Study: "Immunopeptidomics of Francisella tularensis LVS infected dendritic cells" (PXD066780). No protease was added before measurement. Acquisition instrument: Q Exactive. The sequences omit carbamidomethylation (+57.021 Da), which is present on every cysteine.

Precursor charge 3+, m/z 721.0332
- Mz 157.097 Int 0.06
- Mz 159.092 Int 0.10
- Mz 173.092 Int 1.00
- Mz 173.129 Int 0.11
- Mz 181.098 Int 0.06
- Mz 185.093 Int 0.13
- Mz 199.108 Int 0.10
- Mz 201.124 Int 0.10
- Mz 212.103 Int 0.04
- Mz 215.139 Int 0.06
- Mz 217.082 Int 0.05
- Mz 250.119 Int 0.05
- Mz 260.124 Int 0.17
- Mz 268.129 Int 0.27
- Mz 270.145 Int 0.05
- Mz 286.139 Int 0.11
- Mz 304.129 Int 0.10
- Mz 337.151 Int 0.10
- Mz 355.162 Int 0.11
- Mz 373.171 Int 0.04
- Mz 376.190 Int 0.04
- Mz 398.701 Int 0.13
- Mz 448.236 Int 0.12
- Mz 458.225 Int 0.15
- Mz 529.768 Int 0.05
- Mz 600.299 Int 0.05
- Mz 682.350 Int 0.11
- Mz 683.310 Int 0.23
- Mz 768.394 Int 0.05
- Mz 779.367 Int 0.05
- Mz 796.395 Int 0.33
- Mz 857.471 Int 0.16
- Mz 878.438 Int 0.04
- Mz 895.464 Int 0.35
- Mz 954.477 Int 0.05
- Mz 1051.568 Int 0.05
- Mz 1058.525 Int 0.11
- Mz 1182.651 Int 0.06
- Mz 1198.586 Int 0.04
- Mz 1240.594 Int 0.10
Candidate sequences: {"NPKDNNIVYASISLSSPTSPG": "90%"}
PTMs: none | Elemental formula: C93H149N25O34 | Precursor mass error: +3.6 ppm | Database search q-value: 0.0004 | Source protein: Paired immunoglobulin-like type 2 receptor alpha (Pilra, Q2YFS3) | Stretches of unproven order: N1-P2, K3-N6, A10-S16, P17-T18, P20-G21
Labelled peaks:
mz,ion
157.10,internal-SP-CO
173.09,y2+
173.13,internal-SI-CO
181.10,internal-PT-H2O
185.09,internal-SP
199.11,internal-PT
201.12,internal-SI
212.10,b2+
260.12,y3+
268.13,internal-SPT-H2O
286.14,internal-SPT
373.17,internal-SSPT
398.70,b7++
448.24,b8++
458.23,y5+
529.77,b9++
682.35,internal-PKDNNI
683.31,b6+
779.37,b7-NH3+
796.40,b7+
878.44,b8-NH3+
895.46,b8+
1058.53,b9+
1198.59,b11-H2O+